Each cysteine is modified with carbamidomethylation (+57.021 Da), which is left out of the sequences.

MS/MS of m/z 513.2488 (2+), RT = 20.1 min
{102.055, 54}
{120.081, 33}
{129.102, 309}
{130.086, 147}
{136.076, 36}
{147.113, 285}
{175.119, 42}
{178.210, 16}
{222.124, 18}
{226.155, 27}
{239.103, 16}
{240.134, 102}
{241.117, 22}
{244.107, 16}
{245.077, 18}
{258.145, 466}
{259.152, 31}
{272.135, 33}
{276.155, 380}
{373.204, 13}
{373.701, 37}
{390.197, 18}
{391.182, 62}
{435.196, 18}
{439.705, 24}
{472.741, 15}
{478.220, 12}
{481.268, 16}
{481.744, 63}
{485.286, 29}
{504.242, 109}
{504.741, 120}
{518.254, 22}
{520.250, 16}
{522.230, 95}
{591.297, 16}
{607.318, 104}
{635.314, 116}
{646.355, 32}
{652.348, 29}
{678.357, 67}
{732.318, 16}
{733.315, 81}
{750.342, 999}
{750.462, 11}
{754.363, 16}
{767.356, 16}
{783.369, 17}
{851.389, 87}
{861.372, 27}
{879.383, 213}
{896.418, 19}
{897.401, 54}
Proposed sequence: RDYSIDEK 95%
Modifications: none; Mass error: +0.5 ppm; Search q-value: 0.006
Fragment ions:
102.055	immonium E
129.102	y(1)-H2O
130.086	y(1)-NH3
136.076	immonium Y
147.113	y(1)
245.077	internal DE
258.145	y(2)-H2O
272.135	b(2)
276.155	y(2)
391.182	y(3)
435.196	b(3)
504.242	precursor-H2O 2+
504.741	precursor-H2O 2+ isotope
522.230	b(4)
591.297	y(5)
607.318	a(5)
635.314	b(5)
733.315	b(6)-NH3
750.342	b(6)
754.363	y(6)
851.389	a(7)
861.372	b(7)-H2O
879.383	b(7)

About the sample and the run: Recorded for this sample: run type: standard; material: synthetic tryptic peptide pool. Which instrument and fragmentation? Orbitrap Fusion ETD and HCD. The peptides are synthetic standards.